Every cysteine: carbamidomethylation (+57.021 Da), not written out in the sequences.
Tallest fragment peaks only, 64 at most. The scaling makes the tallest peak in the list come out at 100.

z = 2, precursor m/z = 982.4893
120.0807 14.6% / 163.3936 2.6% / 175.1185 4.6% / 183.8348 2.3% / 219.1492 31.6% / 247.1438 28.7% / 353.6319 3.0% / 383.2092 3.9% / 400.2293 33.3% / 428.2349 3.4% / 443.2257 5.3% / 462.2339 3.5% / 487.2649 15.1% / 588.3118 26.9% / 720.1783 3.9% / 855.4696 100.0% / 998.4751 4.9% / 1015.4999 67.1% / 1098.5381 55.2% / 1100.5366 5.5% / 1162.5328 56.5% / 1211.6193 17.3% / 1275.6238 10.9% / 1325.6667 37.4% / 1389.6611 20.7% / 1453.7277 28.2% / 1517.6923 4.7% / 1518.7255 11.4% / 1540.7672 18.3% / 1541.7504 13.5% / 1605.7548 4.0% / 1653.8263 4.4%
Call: FVLSGANIM[+15.9949]CPGLTSPGAR
Probability correct: 99%
Lower-ranked matches: none
PTMs: oxidation on M9 | Monoisotopic mass: 1962.9656 Da | Observed mass: 1962.964 Da | Stretches of unproven order: F1-V2, L3-A6, P11-L13, P16-A18
What each peak is: 175.1185 (y1) | 400.2293 (y4) | 487.2649 (y5) | 588.3118 (y6) | 855.4696 (y9) | 428.2349 (y9^2+) | 1015.4999 (y10) | 1162.5328 (y11) | 1275.6238 (y12) | 1389.6611 (y13) | 247.1438 (b2) | 383.2092 (y4-NH3) | 998.4751 (y10-NH3) | 1098.5381 (y11-CH4SO) | 1211.6193 (y12-CH4SO) | 1325.6667 (y13-CH4SO) | 1453.7277 (y15-CH4SO) | 1653.8263 (y17-CH4SO) | 219.1492 (a2) | 120.0807 (imm(F))

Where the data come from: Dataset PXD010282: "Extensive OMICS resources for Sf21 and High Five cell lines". The study covers Spodoptera frugiperda and Trichoplusia ni. Protease: trypsin. Where isotope peaks gave a fragment's charge, it was converted to its singly charged m/z.